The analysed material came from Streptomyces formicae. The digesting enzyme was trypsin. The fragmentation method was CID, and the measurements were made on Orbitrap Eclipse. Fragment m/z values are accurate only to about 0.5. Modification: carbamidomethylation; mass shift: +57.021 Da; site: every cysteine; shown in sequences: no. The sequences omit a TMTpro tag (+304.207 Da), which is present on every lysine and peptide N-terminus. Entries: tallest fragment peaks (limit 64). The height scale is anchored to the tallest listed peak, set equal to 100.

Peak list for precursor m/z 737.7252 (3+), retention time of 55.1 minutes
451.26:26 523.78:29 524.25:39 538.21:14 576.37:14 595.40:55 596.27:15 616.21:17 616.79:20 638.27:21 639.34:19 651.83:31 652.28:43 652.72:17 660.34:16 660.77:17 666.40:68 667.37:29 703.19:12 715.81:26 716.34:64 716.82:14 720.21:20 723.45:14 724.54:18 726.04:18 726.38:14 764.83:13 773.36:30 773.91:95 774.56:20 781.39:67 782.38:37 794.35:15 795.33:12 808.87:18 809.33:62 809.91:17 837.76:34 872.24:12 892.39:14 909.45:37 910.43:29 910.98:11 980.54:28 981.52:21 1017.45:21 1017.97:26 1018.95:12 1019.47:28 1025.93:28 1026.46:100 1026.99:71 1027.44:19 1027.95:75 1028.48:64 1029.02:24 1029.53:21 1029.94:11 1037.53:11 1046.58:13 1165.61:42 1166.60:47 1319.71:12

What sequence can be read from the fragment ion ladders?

The precursor is at m/z 737.7252, its charge is 3+, and its neutral mass is 2210.154 Da.

For the y series, read from the C-terminus and start from water plus a proton (19.018):
y1 451.26: +432.24 = K(+304.21)
y2 538.21: +86.95 = S
y3 595.40: +57.19 = G
y4 666.40: +71.00 = A
y5 781.39: +114.99 = D
y6 909.45: +128.06 = Q
y7 1046.58: +137.13 = H
Going from the last y ion to the whole peptide (MH+): 1164.58 = a stretch of undetermined residues

Starting from a proton (1.007), the b series reads from the N-terminus:
b 576.37: +575.36 = a gap (could be D + R, after taking off the terminal +304.21, in either order)
b 723.45: +147.08 = F
b 980.54: +257.09 = a gap (could be A + W, or C(+57.02) + P, or E + Q, or R + T, in either order)
b 1037.53: +56.99 = G
b 1165.61: +128.08 = Q

Result: [575.36]F[257.09]GQHQDAGSK, incomplete where a mass is shown.

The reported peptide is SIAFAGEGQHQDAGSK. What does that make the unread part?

[TMTpro]-SIA accounts for the 575.36 gap (calc. 575.360).
AGE accounts for the 257.09 gap (calc. 257.101).
Peptide mass: 2210.158 Da (calculated).

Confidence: secure
Ions assigned:
m/z 451.26: y(1)
m/z 523.78: y(7)²⁺
m/z 538.21: y(2)
m/z 576.37: b(3)
m/z 595.40: y(3)
m/z 596.27: y(3)+i
m/z 616.79: y(9)²⁺
m/z 652.28: b(10)²⁺
m/z 666.40: y(4)
m/z 667.37: y(4)+i
m/z 716.34: b(11)²⁺
m/z 723.45: b(4)
m/z 773.36: b(12)²⁺
m/z 781.39: y(5)
m/z 782.38: y(5)+i
m/z 808.87: b(13)²⁺
m/z 837.76: b(14)²⁺
m/z 909.45: y(6)
m/z 980.54: b(7)
m/z 981.52: b(7)+i
m/z 1037.53: b(8)
m/z 1046.58: y(7)
m/z 1165.61: b(9)